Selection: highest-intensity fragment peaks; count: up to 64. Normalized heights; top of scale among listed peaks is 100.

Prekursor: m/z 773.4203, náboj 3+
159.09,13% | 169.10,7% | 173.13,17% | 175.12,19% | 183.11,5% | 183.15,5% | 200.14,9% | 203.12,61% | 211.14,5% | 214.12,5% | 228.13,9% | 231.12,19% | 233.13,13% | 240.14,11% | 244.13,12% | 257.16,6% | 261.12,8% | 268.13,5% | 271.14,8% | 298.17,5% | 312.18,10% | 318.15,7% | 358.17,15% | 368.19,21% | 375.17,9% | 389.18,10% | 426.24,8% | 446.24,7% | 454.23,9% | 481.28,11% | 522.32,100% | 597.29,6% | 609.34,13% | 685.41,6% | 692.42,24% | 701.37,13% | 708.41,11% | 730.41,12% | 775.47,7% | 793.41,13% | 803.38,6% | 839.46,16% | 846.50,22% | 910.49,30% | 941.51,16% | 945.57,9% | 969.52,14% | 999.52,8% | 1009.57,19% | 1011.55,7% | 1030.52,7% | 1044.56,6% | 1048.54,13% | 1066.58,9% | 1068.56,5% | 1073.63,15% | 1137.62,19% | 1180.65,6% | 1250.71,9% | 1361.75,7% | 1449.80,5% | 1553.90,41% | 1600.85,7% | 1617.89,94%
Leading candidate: MVSGVNLPAAQLQVAM(ox)GIPLHR (confident, 99%)
Modifications: oxidation on M16
Precursor error: -0.3 ppm
Explained intensity: 73%
Bonds covered: 14 of 21
Protein: Biotin carboxylase (SMACR_09567, A0A8S8ZG96)
Residues: 385-406
Species: Sordaria macrospora
Precursor neutral mass: 2317.239 Da
Stretches of unproven order: M1-V2, V5-L7, P8-A9, A10-Q11, G17-I18, P19-L20
Fragment assignments:
522.32 y4
1617.89 y15
203.12 a2
1553.90 y15-CH4SO
910.49 y8
692.42 y6
846.50 y8-CH4SO
368.19 int. PAAQ
175.12 y1
1009.57 y9
231.12 b2
1137.62 y10
839.46 y7
358.17 int. SGVN
1073.63 y10-CH4SO
609.34 int. PAAQLQ
701.37 b7
244.13 int. VSG
481.28 int. PAAQL
240.14 int. PAA
389.18 int. AM(ox)GI
312.18 y2
228.13 int. NL
945.57 y9-CH4SO
200.14 int. NL-CO
375.17 b4
1250.71 y11
271.14 int. GVN
1600.85 y15-NH3
169.10 int. PA
318.15 b3
183.15 int. LP-CO
1449.80 y13
1068.56 b11
214.12 int. VN
211.14 int. LP

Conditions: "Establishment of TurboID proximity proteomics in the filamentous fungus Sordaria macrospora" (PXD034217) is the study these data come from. Organism of origin: Sordaria macrospora. The study establishes TurboID-based proximity labeling (BioID) in the filamentous fungus Sordaria macrospora, using the STRIPAK complex interactor SCI1 as bait. Four biological replicates of a deletion strain complemented with SCI1-TurboID and four of a control strain expressing free TurboID were biotin-boosted, and biotinylated proteins were affinity-enriched and quantified label-free. Conditions of this sample: material: mycelium; medium: Sordaria Westergaard's medium with 50 nM biotin and 40 mg/L arginine; time: 4 days growth; treatment: biotin boost 10 µM, 30 min; extract: biotin affinity purification (Strep-Tactin). The digestion used trypsin. Recorded on Q Exactive HF. Fragment m/z values are singly charged equivalents where a charge could be assigned, and as recorded otherwise.